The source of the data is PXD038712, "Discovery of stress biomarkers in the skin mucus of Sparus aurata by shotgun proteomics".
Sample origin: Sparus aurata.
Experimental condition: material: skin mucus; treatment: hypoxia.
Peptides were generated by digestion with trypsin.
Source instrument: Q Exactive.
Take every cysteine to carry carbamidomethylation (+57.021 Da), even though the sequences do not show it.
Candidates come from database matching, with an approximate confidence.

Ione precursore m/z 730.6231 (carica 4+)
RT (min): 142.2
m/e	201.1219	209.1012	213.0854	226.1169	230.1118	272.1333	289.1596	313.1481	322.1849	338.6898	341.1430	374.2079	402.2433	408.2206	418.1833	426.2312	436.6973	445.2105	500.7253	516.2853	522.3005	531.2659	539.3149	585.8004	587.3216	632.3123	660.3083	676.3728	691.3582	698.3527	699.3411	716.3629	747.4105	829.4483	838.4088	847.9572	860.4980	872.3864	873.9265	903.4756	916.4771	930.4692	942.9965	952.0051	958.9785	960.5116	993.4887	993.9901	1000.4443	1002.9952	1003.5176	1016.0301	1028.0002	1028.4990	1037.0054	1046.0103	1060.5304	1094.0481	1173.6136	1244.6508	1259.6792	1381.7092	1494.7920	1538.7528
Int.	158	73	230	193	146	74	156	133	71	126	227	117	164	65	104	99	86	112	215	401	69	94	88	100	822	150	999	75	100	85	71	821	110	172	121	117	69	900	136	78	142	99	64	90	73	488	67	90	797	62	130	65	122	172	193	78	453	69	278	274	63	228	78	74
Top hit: TCRLEPDQPQSIIHALGSSLEANLNR
Chance of being right: 0.99
PTMs: only the fixed ones
Chemical formula: C122H203N39O42S
Calculated mass: 2918.4669 Da
Error: -1.2 ppm
Bonds covered: 19 of 25
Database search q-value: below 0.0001
Measured neutral mass: 2918.463 Da
Order not shown by the fragments: T1-R3, P6-D7, P9-Q10, S11-I12, N25-R26
Labelled peaks: 289.1596 y2 +NR; 402.2433 y3 +L; 516.2853 y4 +N; 587.3216 y5 +A; 716.3629 y6 +E; 829.4483 y7 +L; 916.4771 y8 +S; 1003.5176 y9 +S; 1060.5304 y10 +G; 1173.6136 y11 +L; 1244.6508 y12 +A; 1381.7092 y13 +H; 691.3582 y13++; 1494.7920 y14 +I; 847.9572 y16++ +SI; 960.5116 y18++ +PQ; 418.1833 b3 +TCR; 531.2659 b4 +L; 660.3083 b5 +E; 872.3864 b7 +PD; 436.6973 b7++; 1000.4443 b8 +Q; 500.7253 b8++; 1538.7528 b13; 838.4088 b14++ +H; 873.9265 b15++ +A; 930.4692 b16++ +L; 958.9785 b17++ +G; 1046.0103 b19++ +SS; 272.1333 y2-NH3; 698.3527 y6-H2O; 699.3411 y6-NH3; 903.4756 y17-NH3++; 952.0051 y18-NH3++; 1016.0301 y19-NH3++; 993.4887 b18-H2O++; 993.9901 b18-NH3++; 1037.0054 b19-H2O++; 1094.0481 b20-NH3++; 632.3123 a5; 201.1219 internal SI; 209.1012 internal HA; 213.0854 internal PD; 226.1169 internal QP; 313.1481 internal PQS; 322.1849 internal IHA; 341.1430 internal PDQ; 426.2312 internal PQSI; 539.3149 internal PQSII; 676.3728 internal PQSIIH